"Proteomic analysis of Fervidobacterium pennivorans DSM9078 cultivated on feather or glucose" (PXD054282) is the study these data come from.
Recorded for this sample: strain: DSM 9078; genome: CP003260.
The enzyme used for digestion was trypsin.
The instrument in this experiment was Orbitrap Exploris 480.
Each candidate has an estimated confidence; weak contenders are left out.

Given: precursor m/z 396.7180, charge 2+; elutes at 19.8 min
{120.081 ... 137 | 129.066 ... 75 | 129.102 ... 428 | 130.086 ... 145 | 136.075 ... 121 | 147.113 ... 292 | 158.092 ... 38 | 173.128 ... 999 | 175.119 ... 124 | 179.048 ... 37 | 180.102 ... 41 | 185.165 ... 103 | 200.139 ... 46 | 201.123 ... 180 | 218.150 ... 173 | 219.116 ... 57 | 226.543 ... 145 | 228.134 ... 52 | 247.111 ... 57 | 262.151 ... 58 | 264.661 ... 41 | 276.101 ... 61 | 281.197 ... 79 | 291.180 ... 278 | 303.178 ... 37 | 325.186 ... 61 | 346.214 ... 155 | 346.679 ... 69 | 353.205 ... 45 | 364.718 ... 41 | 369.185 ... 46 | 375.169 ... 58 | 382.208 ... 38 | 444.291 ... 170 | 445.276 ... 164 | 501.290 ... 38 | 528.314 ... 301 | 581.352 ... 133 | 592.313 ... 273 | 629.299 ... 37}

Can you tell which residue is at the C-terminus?
Lysine, written K.

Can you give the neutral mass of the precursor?
791.421 Da = 2 × (m/z − 1.00728).

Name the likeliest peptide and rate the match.
SLM(+15.99)VGAAK (almost certain)

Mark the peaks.
147.113 → y1
218.150 → y2
445.276 → y5
592.313 → y6
353.205 → y7²⁺
201.123 → b2
129.102 → y1-H2O
130.086 → y1-NH3
200.139 → y2-H2O
528.314 → y6-CH4SO
173.128 → a2
364.718 → parent-CH4SO²⁺
129.066 → int(GA)
219.116 → int(M(+15.99)V-CO)
228.134 → int(VGA)
247.111 → int(M(+15.99)V)
375.169 → int(M(+15.99)VGA)

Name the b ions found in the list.
b2.

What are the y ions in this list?
y1, y2, y5, y6 and y7.

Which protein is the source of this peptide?
Ornithine carbamoyltransferase (argF, H9UC34), residues 171 to 178.

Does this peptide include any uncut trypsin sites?
No missed sites.